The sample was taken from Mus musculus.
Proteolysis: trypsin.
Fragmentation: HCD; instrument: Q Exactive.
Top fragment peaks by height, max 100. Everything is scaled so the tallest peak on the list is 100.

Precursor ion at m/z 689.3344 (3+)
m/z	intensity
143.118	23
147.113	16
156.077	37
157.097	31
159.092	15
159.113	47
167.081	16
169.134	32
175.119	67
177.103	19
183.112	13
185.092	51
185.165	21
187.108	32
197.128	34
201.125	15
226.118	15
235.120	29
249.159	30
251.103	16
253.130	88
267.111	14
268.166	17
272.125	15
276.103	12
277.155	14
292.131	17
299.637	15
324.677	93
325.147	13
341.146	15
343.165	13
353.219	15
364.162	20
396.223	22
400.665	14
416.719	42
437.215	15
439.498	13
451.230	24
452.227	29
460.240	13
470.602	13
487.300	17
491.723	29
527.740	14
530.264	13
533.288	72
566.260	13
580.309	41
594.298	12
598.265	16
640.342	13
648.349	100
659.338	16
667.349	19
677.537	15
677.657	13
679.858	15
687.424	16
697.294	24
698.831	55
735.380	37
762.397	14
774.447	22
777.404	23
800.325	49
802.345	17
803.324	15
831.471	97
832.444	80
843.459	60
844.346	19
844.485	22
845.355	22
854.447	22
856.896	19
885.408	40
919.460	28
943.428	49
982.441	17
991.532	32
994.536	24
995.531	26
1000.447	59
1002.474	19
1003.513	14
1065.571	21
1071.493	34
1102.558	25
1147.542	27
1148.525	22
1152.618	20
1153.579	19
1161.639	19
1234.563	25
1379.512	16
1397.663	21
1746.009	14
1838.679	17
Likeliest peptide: TPTHEMFVGFSPSPVAQPH
Assignment confidence: 99%
Could also be: none
Modified residues: none
Monoisotopic mass: 2064.9727 Da
Precursor error: +4.2 ppm
Matched intensity: 36%
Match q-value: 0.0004
Protein match: Phosphatidylinositol-binding clathrin assembly protein (Picalm, Q7M6Y3)
Residues: 462-480
Species: Mus musculus
Precursor neutral mass: 2064.981 Da
Termini: one end was not made by the enzyme
Stretches of unproven order: T1-H4, F7-V8, P14-V15, A16-Q17
Peak assignments: y1+ (156.077); y2+ (253.130); y4+ (452.227); y6+ (648.349); y6++ (324.677); y7+ (735.380); y8+ (832.444); y8++ (416.719); y9+ (919.460); y9++ (460.240); b4+ (437.215); b5+ (566.260); b6+ (697.294); b8+ (943.428); b9+ (1000.447); b10+ (1147.542); b11+ (1234.563); y2-H2O+ (235.120); y3-NH3+ (364.162); y9-H2O++ (451.230); b9-H2O+ (982.441); b9-H2O++ (491.723); PVA internal (268.166); SPS internal (272.125); GFS internal (292.131); PVAQ internal (396.223); PSPVAQ internal (580.309)